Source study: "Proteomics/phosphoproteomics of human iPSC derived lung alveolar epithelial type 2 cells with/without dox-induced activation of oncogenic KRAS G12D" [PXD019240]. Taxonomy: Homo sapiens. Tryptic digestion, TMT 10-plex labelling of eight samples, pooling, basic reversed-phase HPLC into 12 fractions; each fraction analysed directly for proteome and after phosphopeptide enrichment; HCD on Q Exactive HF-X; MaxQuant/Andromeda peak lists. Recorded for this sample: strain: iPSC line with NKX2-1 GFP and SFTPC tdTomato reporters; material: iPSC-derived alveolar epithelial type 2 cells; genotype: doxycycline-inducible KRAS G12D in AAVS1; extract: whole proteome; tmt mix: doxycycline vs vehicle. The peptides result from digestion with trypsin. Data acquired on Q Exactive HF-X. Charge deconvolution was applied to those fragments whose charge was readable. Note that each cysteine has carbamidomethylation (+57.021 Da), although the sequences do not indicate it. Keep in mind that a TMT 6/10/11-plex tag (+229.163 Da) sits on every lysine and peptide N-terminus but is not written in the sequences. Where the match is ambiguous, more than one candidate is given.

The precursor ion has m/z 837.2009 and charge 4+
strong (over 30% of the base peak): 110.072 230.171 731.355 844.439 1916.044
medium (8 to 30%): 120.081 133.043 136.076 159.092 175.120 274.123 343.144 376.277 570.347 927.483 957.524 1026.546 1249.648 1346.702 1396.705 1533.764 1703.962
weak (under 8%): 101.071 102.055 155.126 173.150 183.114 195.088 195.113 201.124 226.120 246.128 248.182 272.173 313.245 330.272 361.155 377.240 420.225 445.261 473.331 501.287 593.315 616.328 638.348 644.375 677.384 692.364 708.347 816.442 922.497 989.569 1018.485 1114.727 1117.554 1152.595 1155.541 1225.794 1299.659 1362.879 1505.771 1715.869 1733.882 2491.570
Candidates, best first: {"SQGNDILCLSLPDKPPPQPQQWNVR": "99%"}
Mods: only the fixed ones
Elemental formula: C142[13C]8H239N39[15N]2O43S
Monoisotopic mass: 3344.7705 Da
Error: +1.2 ppm
Explained intensity: 61%
Backbone bonds with an ion: 13 of 24
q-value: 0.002
Source protein: Condensin-2 complex subunit D3 (NCAPD3, P42695)
Location: 1449-1473
Species: Homo sapiens
Order not fixed by the main ion series: S1-Q2, G3-N4, L9-L11, P12-D13, P17-Q18, P19-V24
Marked peaks: 175.12 is y1, 927.48 is y7, 1152.60 is y9, 1249.65 is y10, 1346.70 is y11, 1703.96 is y12, 1916.04 is y14, 445.26 is b2, 616.33 is b4, 731.36 is b5, 844.44 is b6, 957.52 is b7, 1117.55 is b8, 1299.66 is b10-H2O, 816.44 is a6, 343.14 is internal-CLS-H2O, 361.16 is internal-CLS, 420.23 is internal-PPPQ, 570.35 is internal-PDK, 101.07 is imm Q, 133.04 is imm C(cam), 159.09 is imm W, 230.17 is whole tag